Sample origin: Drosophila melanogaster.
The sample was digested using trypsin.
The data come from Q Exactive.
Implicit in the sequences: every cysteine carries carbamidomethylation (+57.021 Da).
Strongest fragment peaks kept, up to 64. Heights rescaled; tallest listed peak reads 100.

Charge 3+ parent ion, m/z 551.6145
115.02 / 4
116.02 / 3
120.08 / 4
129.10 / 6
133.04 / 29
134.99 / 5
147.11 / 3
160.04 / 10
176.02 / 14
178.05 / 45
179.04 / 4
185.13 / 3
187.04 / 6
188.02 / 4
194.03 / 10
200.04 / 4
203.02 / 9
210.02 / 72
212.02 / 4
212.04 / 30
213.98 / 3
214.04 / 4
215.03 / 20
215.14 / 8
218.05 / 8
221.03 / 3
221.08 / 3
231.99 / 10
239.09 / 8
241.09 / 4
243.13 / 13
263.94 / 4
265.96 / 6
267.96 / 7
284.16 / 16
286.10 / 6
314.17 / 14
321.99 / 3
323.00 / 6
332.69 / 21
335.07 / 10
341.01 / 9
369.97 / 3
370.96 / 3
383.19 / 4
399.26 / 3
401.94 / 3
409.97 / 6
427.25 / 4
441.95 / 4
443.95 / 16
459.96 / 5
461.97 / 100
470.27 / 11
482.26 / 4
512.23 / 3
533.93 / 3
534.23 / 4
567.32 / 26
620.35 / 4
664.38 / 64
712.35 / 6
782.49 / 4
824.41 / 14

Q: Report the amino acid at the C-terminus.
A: Arginine, R.

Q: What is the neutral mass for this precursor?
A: 1651.822 Da, which is the difference m/z − 1.00728 multiplied by 3.

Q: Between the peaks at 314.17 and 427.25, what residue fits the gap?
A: Taking the difference yields 113.08, in agreement with leucine or isoleucine (L/I), residue mass 113.08.

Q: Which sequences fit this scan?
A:
- IEAISESVCPPPTPR (prob. 99%)

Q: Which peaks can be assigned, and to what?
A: 133.04 is immonium C(cam), 215.14 is a2, 243.13 is b2, 284.16 is y5(2+), 314.17 is b3, 332.69 is y6(2+), 399.26 is a4, 427.25 is b4, 470.27 is y4, 567.32 is y5, 664.38 is y6, 712.35 is b7-H2O, 824.41 is y7